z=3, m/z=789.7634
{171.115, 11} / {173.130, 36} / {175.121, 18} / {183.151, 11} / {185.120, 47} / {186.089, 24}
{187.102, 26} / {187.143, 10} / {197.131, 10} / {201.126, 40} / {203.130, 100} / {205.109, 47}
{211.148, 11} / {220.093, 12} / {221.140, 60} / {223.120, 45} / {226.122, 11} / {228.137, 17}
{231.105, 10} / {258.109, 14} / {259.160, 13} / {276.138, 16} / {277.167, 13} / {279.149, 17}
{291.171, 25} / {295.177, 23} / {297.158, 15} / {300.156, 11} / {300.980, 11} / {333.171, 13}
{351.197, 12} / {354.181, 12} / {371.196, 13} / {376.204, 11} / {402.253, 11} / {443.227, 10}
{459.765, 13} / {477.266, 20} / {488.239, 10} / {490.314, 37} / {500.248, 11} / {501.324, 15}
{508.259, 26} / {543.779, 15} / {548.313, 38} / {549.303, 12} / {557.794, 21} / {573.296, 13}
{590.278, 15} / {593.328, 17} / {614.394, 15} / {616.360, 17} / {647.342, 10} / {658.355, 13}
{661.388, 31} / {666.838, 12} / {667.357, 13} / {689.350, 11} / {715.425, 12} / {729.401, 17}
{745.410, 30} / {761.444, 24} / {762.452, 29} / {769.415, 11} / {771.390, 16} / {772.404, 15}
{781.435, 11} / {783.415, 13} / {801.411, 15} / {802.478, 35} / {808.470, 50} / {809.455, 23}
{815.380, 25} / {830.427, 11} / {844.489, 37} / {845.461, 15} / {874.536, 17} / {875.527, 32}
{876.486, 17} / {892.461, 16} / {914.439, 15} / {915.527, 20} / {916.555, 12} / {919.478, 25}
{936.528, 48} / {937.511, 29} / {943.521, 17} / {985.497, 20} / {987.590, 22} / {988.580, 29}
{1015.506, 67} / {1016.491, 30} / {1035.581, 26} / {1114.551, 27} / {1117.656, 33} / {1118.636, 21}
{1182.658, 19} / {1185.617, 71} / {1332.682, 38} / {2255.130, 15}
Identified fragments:
mz,ion
291.17,y(3)
477.27,y(5)
548.31,y(6)
661.39,y(7)
808.47,y(8)
936.53,y(9)
1035.58,y(10)
1182.66,y(11)
201.13,b(2)
573.30,b(5)
769.42,b(7)
1015.51,b(9)
508.26,b(9)++
1114.55,b(10)
557.79,b(10)++
1185.62,b(11)
1332.68,b(12)
666.84,b(12)++
919.48,y(9)-NH3
459.77,y(9)-H2O++
376.20,b(7)-H2O++
771.39,b(14)-H2O++
173.13,a(2)
Suggested sequence: TVTDRPVMDVAFVQFLASVSGK
How sure: confident
Mods: none | Precursor mass error: +16.0 ppm | Explained intensity: 31% | Backbone bonds with an ion: 13 of 21 | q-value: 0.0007 | Specificity: one end was not made by the enzyme | Order not fixed by the main ion series: T1-V2, T3-R5, P6-V7, M8-D9, S18-V19, S20-K22

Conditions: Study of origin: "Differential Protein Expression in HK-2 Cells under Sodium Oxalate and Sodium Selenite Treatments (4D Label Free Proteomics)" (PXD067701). Biological source: Homo sapiens. The protein sample was treated with trypsin for digestion. Mass spectrometer Q Exactive, fragmentation HCD.